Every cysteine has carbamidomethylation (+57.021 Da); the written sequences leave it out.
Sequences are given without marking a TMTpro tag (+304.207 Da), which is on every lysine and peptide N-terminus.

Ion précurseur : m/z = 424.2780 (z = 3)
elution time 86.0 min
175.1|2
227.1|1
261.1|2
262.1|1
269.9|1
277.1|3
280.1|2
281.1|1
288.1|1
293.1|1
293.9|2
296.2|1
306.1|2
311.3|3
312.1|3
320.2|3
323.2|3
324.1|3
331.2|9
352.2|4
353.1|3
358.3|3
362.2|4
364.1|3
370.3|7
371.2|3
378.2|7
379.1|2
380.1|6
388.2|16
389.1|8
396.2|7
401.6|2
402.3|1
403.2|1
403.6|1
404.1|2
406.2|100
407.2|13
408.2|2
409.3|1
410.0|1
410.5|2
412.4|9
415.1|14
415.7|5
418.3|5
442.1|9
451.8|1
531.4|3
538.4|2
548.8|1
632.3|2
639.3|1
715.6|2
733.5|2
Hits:
1) ILTTLLHR	probable
Elemental formula: C52[13C]7H104N14[15N]2O14
Bond coverage: 5 of 7
From protein: acetyl-CoA C-acyltransferase (KY5_7306, A0A291QLH1)
Position in protein: 360-367
Order taken from the database: I1-L2
Matched peaks: 175.1 -> y1; 312.1 -> y2; 538.4 -> y4; 320.2 -> y5 2+; 531.4 -> b2; 733.5 -> b4

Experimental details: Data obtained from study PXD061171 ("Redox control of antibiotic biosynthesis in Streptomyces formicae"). The sample was prepared from Streptomyces formicae. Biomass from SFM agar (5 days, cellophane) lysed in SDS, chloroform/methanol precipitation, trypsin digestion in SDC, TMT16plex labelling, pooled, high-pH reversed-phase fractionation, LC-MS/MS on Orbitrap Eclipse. Proteolysis was carried out with trypsin. Data were collected with CID fragmentation on Orbitrap Eclipse. MS2 resolution: low (0.5 m/z tolerance).